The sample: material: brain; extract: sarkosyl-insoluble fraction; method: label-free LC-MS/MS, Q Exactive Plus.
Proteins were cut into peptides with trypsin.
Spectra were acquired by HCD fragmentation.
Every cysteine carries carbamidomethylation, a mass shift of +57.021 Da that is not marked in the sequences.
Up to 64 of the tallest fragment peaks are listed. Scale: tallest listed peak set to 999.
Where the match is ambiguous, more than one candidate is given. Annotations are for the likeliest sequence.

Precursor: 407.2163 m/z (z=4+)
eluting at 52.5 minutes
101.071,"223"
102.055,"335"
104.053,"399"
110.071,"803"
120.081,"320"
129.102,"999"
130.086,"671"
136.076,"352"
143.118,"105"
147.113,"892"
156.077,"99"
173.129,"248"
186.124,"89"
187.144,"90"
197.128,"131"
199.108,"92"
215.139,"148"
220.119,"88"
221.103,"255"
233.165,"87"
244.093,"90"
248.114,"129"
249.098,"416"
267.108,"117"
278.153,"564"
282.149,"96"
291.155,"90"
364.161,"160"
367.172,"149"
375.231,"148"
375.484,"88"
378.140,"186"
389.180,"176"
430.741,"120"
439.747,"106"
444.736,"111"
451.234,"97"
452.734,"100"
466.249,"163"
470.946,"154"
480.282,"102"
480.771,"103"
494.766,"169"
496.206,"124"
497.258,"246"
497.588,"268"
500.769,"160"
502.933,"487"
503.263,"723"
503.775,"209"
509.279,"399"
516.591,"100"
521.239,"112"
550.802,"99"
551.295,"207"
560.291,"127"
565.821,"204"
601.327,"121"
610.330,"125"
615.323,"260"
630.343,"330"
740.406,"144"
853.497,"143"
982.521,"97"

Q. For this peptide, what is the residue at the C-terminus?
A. That is lysine (K).

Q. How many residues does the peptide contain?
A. The peptide is 13 residues long.

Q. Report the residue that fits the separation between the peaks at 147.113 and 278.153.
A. Here the gap is 131.040, a match for methionine (M) with its residue mass of 131.040.

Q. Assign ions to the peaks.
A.
- 147.113: y1
- 278.153: y2
- 521.239: y4
- 452.734: y7^2
- 509.279: y8^2
- 565.821: y9^2
- 630.343: y10^2
- 466.249: y11^3
- 367.172: b3
- 439.747: b7^2
- 503.775: b8^2
- 610.330: b10^2
- 129.102: y1-18
- 130.086: y1-17
- 500.769: y8-17^2
- 430.741: b7-18^2
- 494.766: b8-18^2
- 601.327: b10-18^2
- 244.093: NE internal
- 249.098: HE-18 internal
- 267.108: HE internal
- 101.071: immonium Q
- 102.055: immonium E
- 104.053: immonium M
- 110.071: immonium H

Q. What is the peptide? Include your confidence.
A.
1. TQHEILRQVNEMK | 99%

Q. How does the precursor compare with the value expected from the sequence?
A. The computed m/z is 407.2162; the error is therefore +0.3 ppm.

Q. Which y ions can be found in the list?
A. y1, y2, y4, y7, y8, y9, y10 and y11.

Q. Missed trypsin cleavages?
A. 1 (after R7).

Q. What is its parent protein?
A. Protein ERGIC-53 (LMAN1, P49257), residues 395 to 407.